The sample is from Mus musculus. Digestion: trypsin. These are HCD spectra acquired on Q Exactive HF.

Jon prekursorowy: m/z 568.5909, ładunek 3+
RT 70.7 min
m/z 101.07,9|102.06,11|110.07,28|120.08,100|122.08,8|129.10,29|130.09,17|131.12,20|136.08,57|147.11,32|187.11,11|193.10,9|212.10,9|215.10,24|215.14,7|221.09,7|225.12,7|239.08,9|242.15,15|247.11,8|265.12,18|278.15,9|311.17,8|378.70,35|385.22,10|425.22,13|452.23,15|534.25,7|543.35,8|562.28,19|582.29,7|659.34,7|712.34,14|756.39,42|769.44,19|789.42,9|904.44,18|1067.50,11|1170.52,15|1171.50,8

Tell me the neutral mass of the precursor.
1702.751 Da, i.e. (m/z − 1.00728) × 3.

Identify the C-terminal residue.
Lysine, symbol K.

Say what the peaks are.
[(120.08, "F immonium"), (136.08, "Y immonium"), (147.11, "y1"), (129.10, "y1-H2O"), (110.07, "H immonium"), (562.28, "y4"), (904.44, "y7"), (130.09, "y1-NH3"), (1170.52, "y9"), (242.15, "b2"), (425.22, "y3"), (1067.50, "y8"), (102.06, "E immonium"), (101.07, "Q immonium"), (789.42, "y6"), (278.15, "y2"), (225.12, "b2-NH3"), (534.25, "b4")]

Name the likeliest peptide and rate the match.
IQEYCYDNIHFMK, probability 99%